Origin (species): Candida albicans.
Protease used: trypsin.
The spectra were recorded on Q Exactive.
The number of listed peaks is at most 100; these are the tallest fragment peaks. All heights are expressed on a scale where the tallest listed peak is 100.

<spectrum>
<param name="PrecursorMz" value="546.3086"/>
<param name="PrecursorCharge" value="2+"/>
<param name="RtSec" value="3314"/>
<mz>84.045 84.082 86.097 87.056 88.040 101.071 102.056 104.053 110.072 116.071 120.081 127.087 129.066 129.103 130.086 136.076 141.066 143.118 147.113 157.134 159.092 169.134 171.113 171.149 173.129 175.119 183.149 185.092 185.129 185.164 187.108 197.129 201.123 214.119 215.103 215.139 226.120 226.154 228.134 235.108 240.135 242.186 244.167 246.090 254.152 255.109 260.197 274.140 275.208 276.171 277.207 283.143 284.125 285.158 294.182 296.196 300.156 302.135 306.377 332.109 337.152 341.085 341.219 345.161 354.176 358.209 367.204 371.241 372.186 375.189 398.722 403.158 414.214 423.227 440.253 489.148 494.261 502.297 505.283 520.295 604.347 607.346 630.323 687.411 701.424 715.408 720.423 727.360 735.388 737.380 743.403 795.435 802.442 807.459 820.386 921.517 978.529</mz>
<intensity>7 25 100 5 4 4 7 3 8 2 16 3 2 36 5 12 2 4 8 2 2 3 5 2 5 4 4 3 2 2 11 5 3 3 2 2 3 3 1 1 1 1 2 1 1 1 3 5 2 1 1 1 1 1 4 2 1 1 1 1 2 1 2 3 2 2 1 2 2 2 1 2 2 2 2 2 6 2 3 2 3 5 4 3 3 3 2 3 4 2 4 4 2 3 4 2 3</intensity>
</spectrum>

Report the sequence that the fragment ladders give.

At charge 2+, a precursor m/z of 546.3086 gives a neutral mass of 1090.603 Da.

y series, C-terminal residue first, counted from water plus a proton (19.018):
y1 147.113: +128.095 = K
y2 294.182: +147.069 = F
y3 423.227: +129.045 = E
y4 494.261: +71.034 = A
y5 607.346: +113.085 = L/I
y6 720.423: +113.077 = L/I
y7 807.459: +87.036 = S
y8 921.517: +114.058 = N
y9 978.529: +57.012 = G
The whole peptide (MH+) lies 113.08 above the last y ion, matching L/I

The b series is read from the N-terminus and starts from a proton (1.007):
b2 171.113: +170.106 = a gap, perhaps A + V, or G + L/I
b3 285.158: +114.045 = N
b4 372.186: +87.028 = S

For the matched peptide, LGNSLLAEFK, the calculated mass is 1090.602 Da. Caveat: nothing in these steps tells L from I.

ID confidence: secure
Interpreted peaks: 84.045 is immonium E-H2O, 84.082 is immonium K-NH3, 86.097 is immonium L/I, 87.056 is immonium N, 102.056 is immonium E, 120.081 is immonium F, 129.103 is y(1)-H2O, 130.086 is y(1)-NH3, 143.118 is a(2), 147.113 is y(1), 171.113 is b(2), 276.171 is y(2)-H2O, 285.158 is b(3), 294.182 is y(2), 354.176 is b(4)-H2O, 372.186 is b(4), 423.227 is y(3), 494.261 is y(4), 607.346 is y(5), 720.423 is y(6), 807.459 is y(7), 921.517 is y(8), 978.529 is y(9)